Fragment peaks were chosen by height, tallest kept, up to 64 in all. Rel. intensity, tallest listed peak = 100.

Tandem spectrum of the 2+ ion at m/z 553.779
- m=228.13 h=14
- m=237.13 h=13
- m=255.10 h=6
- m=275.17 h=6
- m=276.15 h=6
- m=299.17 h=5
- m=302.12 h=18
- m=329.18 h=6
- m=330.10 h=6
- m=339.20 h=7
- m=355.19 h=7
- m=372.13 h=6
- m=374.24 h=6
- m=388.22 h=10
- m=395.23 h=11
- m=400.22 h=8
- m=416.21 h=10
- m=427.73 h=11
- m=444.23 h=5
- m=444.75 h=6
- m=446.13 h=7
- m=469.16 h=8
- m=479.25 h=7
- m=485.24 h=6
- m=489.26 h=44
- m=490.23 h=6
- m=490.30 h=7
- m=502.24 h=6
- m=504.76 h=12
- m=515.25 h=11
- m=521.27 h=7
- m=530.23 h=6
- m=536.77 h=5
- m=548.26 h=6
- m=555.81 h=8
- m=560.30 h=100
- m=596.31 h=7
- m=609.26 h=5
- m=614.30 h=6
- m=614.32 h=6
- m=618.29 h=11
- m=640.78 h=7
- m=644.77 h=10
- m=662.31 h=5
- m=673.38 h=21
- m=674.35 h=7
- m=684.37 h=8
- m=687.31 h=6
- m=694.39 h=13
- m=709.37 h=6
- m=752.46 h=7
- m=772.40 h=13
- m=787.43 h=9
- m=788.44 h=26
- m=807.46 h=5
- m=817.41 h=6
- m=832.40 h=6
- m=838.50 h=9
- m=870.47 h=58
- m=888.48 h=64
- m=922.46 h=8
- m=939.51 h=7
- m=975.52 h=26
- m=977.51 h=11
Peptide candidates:
#1 MSTNLADVQK [99%]
Chemical formula: C45H79N13O17S
Matched intensity: 52%
Interpreted peaks: y2+ 275.17, int(NLA) 299.17, b3-H2O+ 302.12, int(TNL) 329.18, y3+ 374.24, int(TNLA) 400.22, y8++ 444.75, y9-H2O++ 479.25, y4+ 489.26, b5-NH3+ 530.23, y5+ 560.30, b6+ 618.29, y6+ 673.38, y7+ 787.43, b8+ 832.40, y8-H2O+ 870.47, y8+ 888.48, y9+ 975.52

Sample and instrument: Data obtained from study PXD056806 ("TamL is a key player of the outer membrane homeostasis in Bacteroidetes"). The sample is from Flavobacterium johnsoniae. Proteins were digested with trypsin. Instrument of acquisition: timsTOF Pro.